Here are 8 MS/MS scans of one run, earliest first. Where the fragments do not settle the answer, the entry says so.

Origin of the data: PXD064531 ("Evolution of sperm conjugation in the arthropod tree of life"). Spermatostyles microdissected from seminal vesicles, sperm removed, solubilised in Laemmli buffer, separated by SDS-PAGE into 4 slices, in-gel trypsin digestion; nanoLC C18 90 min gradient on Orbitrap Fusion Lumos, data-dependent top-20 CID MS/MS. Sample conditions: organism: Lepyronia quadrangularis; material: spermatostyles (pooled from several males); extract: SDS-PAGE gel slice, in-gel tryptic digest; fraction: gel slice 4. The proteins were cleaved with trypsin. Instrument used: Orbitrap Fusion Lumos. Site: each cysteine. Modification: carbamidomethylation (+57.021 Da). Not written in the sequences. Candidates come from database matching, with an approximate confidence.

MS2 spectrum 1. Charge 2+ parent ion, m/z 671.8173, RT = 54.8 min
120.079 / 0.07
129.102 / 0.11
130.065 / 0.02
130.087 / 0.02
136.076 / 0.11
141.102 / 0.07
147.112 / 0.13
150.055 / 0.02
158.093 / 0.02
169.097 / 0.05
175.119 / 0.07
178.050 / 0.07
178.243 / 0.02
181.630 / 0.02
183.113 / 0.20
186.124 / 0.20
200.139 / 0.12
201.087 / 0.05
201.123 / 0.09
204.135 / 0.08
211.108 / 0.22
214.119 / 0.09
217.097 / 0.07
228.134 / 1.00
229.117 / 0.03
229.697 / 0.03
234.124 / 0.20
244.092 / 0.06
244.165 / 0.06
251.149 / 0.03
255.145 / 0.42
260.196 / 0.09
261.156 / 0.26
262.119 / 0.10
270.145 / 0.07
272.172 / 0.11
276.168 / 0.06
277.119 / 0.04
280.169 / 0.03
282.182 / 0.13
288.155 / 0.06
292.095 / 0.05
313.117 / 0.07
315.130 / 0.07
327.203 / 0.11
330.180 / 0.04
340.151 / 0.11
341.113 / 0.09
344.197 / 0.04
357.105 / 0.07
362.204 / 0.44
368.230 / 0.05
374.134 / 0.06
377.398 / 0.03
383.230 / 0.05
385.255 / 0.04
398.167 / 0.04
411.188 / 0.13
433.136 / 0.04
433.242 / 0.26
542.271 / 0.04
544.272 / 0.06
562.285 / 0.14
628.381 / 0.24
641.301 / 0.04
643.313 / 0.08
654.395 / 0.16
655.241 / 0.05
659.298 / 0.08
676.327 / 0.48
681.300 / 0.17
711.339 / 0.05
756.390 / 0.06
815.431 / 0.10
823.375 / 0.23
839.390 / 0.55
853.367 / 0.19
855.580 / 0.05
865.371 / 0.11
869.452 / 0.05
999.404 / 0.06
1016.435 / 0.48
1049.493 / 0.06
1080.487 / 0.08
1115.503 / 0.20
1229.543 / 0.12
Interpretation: INVYYNEAS(+27.99)GGK, 0.75; alternatively other, 0.25
Fragment matches:
228.13 b2
1016.44 y9
261.16 y3
211.11 b2-NH3
1115.50 y10
186.12 y2-H2O
853.37 y8
147.11 y1
1229.54 y11
200.14 a2
327.20 b3
129.10 y1-H2O
136.08 Y immonium
204.14 y2
315.13 int. NEA
999.40 y9-NH3
244.09 int. AS(+27.99)G
130.09 y1-NH3

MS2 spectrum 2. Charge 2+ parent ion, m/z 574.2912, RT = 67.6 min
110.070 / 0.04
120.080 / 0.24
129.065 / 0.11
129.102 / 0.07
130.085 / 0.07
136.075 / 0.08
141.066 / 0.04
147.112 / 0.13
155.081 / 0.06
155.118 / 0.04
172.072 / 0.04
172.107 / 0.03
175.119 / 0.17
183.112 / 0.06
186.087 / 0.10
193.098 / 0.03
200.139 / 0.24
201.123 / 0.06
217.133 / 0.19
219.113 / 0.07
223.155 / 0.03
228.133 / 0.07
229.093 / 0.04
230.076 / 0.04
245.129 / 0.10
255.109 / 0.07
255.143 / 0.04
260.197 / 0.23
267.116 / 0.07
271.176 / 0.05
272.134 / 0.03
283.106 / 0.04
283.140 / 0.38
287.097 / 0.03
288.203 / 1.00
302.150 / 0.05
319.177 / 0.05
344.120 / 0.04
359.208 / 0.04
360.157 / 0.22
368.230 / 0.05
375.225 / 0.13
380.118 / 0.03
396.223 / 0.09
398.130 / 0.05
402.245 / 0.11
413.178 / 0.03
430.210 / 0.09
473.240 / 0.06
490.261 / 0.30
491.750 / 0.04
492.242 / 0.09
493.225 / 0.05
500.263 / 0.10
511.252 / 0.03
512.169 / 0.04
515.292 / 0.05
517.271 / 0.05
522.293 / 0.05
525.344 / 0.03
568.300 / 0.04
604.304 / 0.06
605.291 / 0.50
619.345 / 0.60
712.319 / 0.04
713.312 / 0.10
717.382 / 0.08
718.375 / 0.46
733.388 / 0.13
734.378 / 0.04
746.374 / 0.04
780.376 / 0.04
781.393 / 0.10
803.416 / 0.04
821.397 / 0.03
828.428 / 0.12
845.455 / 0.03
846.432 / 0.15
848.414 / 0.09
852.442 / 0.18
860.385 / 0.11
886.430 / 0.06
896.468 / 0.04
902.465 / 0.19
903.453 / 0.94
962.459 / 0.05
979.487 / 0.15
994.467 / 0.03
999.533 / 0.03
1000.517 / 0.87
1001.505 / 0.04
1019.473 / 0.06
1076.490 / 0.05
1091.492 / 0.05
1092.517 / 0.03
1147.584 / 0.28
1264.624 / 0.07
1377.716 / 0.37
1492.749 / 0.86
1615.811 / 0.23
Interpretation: FPGQLN(+0.98)SDLR, 0.99
Modified residues: deamidation on N6 | Share of listed intensity explained: 47%
Fragment matches:
288.20 y2
903.45 y8
1000.52 y9
605.29 y5
718.38 y6
283.14 int. PGQ
490.26 y4
120.08 F immonium
217.13 a2
175.12 y1
846.43 y7
828.43 y7-H2O
860.39 b8
245.13 b2
186.09 int. GQ
430.21 b4
492.24 y9-NH3++
396.22 int. PGQL
473.24 y4-NH3
155.08 int. PG
886.43 y8-NH3
302.15 b3
271.18 y2-NH3
491.75 y9-H2O++
511.25 int. PGQLN(+0.98)
413.18 b4-NH3

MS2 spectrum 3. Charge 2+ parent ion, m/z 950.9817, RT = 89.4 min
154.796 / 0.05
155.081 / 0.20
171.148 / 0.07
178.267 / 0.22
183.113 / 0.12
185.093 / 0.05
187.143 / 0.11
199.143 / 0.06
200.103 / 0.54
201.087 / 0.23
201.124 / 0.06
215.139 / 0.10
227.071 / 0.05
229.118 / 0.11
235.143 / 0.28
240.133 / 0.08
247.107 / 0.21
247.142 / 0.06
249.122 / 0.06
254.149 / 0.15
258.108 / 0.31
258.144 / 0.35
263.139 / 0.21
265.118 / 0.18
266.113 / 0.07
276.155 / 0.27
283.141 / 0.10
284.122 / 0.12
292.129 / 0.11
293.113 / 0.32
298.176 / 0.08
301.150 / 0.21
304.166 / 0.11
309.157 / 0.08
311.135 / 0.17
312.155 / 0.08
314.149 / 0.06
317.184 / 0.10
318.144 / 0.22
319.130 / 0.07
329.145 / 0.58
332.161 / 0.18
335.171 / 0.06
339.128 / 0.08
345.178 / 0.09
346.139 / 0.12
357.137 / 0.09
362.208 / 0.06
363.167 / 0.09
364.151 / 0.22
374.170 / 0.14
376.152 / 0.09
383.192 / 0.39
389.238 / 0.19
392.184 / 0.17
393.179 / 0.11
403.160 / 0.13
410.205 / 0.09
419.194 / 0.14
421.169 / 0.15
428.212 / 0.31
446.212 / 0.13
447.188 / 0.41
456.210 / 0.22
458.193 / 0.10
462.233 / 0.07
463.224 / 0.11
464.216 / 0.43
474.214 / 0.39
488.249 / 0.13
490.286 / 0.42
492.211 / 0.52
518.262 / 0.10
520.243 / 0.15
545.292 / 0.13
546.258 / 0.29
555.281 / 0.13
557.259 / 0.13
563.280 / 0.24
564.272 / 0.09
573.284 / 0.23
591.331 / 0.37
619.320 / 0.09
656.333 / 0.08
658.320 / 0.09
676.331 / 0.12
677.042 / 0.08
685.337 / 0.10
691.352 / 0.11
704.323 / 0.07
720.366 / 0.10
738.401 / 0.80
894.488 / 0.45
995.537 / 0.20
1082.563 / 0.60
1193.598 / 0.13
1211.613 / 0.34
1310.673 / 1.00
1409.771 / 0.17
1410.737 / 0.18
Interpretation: not identified

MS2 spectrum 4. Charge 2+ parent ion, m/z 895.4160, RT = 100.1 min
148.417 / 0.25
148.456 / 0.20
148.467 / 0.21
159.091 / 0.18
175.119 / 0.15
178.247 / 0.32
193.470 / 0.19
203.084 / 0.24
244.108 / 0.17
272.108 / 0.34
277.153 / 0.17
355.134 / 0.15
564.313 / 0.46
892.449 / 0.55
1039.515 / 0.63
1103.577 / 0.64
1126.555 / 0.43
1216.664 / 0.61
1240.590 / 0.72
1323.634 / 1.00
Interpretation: unknown

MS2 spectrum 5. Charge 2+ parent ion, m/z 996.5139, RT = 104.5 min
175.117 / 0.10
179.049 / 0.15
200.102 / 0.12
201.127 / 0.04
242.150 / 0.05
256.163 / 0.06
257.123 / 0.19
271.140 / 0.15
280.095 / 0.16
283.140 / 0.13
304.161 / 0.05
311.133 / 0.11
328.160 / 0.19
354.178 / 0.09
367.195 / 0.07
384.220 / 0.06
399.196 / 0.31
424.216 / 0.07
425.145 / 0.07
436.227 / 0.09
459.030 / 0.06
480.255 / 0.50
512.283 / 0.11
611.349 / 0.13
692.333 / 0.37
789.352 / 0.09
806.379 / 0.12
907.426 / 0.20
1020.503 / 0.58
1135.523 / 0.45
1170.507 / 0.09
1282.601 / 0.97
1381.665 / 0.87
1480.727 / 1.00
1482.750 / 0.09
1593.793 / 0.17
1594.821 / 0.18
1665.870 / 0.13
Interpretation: none found

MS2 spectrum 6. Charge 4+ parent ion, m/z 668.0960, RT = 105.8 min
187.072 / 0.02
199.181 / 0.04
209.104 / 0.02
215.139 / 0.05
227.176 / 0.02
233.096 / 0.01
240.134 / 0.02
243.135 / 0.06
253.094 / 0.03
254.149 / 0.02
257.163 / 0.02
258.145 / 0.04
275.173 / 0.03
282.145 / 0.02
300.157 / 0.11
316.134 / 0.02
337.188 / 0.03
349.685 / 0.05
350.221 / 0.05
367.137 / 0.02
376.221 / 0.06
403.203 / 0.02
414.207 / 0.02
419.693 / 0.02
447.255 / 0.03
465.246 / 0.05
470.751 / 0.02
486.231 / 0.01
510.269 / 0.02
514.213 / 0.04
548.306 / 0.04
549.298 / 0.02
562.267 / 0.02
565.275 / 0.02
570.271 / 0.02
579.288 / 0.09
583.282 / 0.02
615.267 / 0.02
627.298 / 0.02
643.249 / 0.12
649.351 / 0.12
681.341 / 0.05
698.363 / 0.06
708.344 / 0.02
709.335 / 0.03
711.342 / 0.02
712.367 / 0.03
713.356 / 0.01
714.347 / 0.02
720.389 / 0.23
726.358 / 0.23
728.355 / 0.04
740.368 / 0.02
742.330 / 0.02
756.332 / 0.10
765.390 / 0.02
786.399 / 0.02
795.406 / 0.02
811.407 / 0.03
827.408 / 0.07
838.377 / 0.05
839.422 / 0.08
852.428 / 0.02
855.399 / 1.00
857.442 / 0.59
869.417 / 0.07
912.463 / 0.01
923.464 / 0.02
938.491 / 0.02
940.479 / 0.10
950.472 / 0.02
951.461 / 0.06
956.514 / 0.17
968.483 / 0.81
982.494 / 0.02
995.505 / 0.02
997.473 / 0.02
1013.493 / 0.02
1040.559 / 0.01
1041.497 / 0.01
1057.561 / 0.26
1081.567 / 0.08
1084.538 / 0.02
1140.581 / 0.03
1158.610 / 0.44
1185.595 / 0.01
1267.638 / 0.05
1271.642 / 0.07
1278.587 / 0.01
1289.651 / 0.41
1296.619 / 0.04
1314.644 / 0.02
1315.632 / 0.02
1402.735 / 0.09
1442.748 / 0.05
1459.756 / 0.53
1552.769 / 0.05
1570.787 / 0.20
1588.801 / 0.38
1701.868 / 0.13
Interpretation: no peptide assigned

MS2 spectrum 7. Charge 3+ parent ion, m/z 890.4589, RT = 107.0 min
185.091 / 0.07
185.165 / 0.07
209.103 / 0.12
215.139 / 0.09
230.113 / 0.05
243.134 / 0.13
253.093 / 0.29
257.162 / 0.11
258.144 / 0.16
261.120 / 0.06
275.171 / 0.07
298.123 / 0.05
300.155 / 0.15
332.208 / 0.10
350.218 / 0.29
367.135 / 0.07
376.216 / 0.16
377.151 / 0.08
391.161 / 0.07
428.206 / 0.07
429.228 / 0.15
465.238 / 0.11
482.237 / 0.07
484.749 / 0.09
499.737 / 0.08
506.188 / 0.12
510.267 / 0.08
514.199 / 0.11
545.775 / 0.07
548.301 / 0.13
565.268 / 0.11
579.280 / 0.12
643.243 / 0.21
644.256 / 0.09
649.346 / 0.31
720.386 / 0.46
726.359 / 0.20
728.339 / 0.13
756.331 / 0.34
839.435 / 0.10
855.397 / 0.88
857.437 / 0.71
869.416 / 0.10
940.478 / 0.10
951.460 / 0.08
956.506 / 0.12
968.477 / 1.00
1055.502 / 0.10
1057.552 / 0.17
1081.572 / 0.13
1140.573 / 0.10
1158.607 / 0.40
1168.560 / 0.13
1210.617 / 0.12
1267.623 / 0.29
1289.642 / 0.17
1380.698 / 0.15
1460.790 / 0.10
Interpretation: VIHDNFEIVE(+14.02)GLMTTVHATTATQK, 0.75; alternatively other, 0.25
Fragment matches:
968.48 b8
855.40 b7
857.44 y8
720.39 y7
1158.61 y11
649.35 y6
253.09 int. HD
1267.62 b11
350.22 b3
726.36 b6
1057.55 y10
1289.64 y12
376.22 y3
258.14 y2-NH3
1380.70 b12
300.16 int. VE(+14.02)G
429.23 y8++
243.13 int. EI
548.30 y5
209.10 int. HA
956.51 y9
1210.62 b10
506.19 int. DNFE
579.28 b5
514.20 int. HDNF
465.24 b4
257.16 y2-H2O
1140.57 y11-H2O
839.44 y8-H2O
940.48 a8
332.21 b3-H2O
215.14 int. EI-CO
484.75 b8++
951.46 b8-NH3
275.17 y2
185.17 a2
428.21 b7++
367.14 int. HDN
391.16 int. NFE
230.11 int. TQ

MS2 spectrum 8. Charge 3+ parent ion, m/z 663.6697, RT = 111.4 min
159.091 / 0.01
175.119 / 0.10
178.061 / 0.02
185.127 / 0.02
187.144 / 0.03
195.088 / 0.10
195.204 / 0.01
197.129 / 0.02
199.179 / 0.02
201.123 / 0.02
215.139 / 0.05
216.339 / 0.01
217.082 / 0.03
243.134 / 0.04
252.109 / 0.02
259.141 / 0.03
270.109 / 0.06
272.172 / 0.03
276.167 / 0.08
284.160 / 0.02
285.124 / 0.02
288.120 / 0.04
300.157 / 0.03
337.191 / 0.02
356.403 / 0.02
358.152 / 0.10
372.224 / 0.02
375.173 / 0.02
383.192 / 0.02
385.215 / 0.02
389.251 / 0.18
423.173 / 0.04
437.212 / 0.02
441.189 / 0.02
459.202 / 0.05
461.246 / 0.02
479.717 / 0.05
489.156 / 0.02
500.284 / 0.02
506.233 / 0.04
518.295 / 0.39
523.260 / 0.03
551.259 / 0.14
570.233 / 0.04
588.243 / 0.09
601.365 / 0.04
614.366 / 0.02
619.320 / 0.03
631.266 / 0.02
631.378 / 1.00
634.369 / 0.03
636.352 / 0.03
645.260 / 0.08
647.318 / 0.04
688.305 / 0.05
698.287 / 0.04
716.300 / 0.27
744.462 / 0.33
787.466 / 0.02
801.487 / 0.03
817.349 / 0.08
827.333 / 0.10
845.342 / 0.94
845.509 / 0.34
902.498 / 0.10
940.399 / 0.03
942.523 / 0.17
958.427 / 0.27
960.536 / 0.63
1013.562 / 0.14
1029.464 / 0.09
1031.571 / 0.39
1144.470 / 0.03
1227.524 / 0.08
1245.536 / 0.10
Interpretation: no reliable match